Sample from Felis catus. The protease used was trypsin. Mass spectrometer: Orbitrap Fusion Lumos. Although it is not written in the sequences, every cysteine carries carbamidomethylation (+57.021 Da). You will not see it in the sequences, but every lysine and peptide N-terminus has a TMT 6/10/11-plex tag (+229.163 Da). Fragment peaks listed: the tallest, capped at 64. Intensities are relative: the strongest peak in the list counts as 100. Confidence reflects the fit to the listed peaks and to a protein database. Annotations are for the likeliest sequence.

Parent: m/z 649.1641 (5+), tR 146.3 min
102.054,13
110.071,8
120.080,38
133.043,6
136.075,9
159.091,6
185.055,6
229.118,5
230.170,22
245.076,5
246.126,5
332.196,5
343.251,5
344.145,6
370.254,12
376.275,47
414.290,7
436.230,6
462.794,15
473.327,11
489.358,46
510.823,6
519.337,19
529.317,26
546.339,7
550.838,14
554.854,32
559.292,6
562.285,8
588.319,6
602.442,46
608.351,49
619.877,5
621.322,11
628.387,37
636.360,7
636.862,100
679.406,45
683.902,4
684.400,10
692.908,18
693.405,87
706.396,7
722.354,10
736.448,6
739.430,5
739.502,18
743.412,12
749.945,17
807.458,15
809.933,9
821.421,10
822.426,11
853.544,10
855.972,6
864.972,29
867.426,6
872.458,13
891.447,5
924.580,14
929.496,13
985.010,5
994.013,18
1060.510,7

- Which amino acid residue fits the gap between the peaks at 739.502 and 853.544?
  It works out to 114.042, which fits asparagine (N) (residue mass 114.043).

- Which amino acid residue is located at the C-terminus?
  Residue: lysine (K).

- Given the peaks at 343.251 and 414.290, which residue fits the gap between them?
  A difference of 71.039 is observed; it matches alanine (A), residue mass 71.037.

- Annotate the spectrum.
  102.054 [imm. E] | 110.071 [imm. H] | 120.080 [imm. F] | 229.118 [internal-LD] | 230.170 [intact tag] | 245.076 [internal-DE] | 332.196 [internal-FAL] | 343.251 [b1+] | 344.145 [internal-LDD] | 370.254 [y4++] | 376.275 [y1+] | 414.290 [b2+] | 436.230 [internal-LANH] | 462.794 [y6++] | 489.358 [y2+] | 510.823 [y7-NH3++] | 519.337 [y7++] | 529.317 [b3+] | 546.339 [y8-NH3++] | 550.838 [b6++] | 554.854 [y8++] | 588.319 [internal-DKD] | 602.442 [y3+] | 608.351 [b7++] | 619.877 [y9-NH3++] | 628.387 [b4+] | 636.862 [b8++] | 683.902 [y10-H2O++] | 684.400 [b9-H2O++] | 692.908 [y10++] | 693.405 [b9++] | 739.502 [y4+] | 743.412 [b5+] | 749.945 [b10++] | 807.458 [b11++] | 853.544 [y5+] | 855.972 [b12-H2O++] | 864.972 [b12++] | 872.458 [y13++] | 924.580 [y6+] | 929.496 [b13++] | 985.010 [b14-H2O++] | 994.013 [b14++]

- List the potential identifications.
  LADVDKDGLLDDEEFALANHLIK
Match confidence: 0.99

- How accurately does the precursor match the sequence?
  Calculated m/z 649.1643 implies an error of -0.3 ppm.

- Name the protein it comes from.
  EH domain-containing protein 1 (MAP4K2, A0ABI8AQW1), residues 501 to 523.